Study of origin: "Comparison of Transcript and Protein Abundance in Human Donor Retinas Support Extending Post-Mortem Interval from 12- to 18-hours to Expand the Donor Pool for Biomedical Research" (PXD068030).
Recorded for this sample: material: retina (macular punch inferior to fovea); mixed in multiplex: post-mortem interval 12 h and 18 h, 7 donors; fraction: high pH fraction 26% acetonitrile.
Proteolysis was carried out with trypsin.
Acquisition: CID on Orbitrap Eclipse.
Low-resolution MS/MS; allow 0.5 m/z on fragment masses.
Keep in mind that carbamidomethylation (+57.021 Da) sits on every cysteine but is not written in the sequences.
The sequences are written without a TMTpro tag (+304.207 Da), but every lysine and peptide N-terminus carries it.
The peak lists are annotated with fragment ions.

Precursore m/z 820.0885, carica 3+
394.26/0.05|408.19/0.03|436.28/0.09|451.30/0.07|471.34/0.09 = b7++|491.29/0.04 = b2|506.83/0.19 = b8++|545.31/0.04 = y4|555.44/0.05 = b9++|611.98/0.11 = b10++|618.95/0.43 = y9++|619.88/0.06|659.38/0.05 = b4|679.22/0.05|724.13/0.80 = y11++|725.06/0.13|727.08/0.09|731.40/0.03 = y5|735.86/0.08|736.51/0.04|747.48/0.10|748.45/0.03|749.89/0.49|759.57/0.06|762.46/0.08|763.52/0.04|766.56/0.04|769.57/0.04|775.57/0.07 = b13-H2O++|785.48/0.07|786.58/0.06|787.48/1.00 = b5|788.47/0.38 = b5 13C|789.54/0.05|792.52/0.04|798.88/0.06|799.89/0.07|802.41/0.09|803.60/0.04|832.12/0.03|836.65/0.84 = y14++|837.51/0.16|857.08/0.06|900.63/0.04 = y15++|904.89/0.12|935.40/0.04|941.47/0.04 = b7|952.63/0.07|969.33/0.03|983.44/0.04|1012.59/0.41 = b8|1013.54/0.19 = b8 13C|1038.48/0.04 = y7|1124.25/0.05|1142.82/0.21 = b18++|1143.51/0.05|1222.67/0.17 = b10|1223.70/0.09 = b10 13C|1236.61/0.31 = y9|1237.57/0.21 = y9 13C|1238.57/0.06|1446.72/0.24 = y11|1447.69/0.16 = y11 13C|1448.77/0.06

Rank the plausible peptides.
- EGPAQPGAPLPTFCWEQIR (99%)

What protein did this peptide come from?
Fatty acid desaturase 3 (FADS3, Q9Y5Q0), residues 11 to 29.

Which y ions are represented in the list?
y4, y5, y7, y9, y11, y14 and y15.

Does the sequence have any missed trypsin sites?
Missed cleavages: none.